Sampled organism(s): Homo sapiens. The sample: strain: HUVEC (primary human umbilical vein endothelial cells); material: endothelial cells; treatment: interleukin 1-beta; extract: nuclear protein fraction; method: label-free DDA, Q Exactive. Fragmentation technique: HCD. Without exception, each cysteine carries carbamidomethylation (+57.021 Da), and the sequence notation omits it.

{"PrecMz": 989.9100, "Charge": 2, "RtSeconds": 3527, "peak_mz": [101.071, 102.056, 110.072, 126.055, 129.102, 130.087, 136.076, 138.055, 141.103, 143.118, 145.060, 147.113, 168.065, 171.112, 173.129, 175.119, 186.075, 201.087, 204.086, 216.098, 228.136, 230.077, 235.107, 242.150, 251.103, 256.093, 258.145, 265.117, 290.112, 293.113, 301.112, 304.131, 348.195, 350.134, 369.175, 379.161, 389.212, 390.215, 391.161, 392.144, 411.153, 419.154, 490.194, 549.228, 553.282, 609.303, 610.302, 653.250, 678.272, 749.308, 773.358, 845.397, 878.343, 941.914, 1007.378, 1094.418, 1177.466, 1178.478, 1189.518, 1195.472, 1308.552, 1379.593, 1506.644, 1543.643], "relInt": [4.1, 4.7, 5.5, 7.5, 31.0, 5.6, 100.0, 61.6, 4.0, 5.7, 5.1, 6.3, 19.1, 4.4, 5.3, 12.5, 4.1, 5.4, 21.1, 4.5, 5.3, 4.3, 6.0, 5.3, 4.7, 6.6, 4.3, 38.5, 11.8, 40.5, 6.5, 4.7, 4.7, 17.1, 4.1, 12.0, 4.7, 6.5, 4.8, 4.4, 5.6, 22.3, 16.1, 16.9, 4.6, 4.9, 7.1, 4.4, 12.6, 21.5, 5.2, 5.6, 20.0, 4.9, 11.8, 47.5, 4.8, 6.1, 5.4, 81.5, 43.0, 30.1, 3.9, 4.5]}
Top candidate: YEGSYALTSEEAERSDGD
Estimated confidence: 99%
Other candidates: none close
PTMs: none
Formula: C81H119N21O37
Error: -1.1 ppm
Bond coverage: 11 of 17
Taxon: Homo sapiens
Precursor neutral mass: 1977.805 Da
Order not fixed by the main ion series: Y1-E2, S4-Y5, R14-D18
Ion assignments: 549.228 y5; 678.272 y6; 749.308 y7; 878.343 y8; 1007.378 y9; 1094.418 y10; 1195.472 y11; 1308.552 y12; 1379.593 y13; 293.113 b2; 350.134 b3; 1177.466 y11-H2O; 419.154 b4-H2O; 653.250 b6-H2O; 265.117 a2; 145.060 int GS; 201.087 int EA; 235.107 int YA; 251.103 int SY; 379.161 int GSYA; 102.056 immonium E; 136.076 immonium Y; 1178.478 y11-H2O 13C